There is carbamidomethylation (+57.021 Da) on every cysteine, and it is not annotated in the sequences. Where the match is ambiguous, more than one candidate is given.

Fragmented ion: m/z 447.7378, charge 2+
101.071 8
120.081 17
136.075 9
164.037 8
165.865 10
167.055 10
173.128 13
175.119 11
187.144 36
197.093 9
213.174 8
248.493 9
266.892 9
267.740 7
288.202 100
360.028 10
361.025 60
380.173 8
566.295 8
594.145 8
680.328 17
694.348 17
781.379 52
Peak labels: [(175.119, "y1"), (288.202, "y2"), (566.295, "y4"), (694.348, "y5"), (781.379, "y6"), (173.128, "a2"), (101.071, "immonium Q"), (136.075, "immonium Y")]
Match: LSQYDIR
Match probability: 99%
Mods: none
Formula: C39H63N11O13
Calculated mass: 893.4607 Da
Mass error: +0.4 ppm
Matched intensity: 49%
Bonds covered: 5 of 6
Measured neutral mass: 893.461 Da

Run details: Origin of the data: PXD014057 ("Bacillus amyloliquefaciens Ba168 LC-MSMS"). This sample is of Bacillus amyloliquefaciens origin. Culture supernatant proteins precipitated with ammonium sulfate, FASP digestion with trypsin, C18 desalting; nanoLC-MS/MS on C18 (60 min gradient) with Q Exactive, positive mode, data-dependent top10 HCD. Recorded for this sample: strain: Ba168 (CGMCC 6462); material: culture supernatant proteins; medium: inorganic nitrogen medium (glucose, ammonium sulfate); time: 72 h; extract: ammonium sulfate precipitate, tryptic digest. Enzymatic digestion was performed using trypsin. What were the spectra measured on? Q Exactive.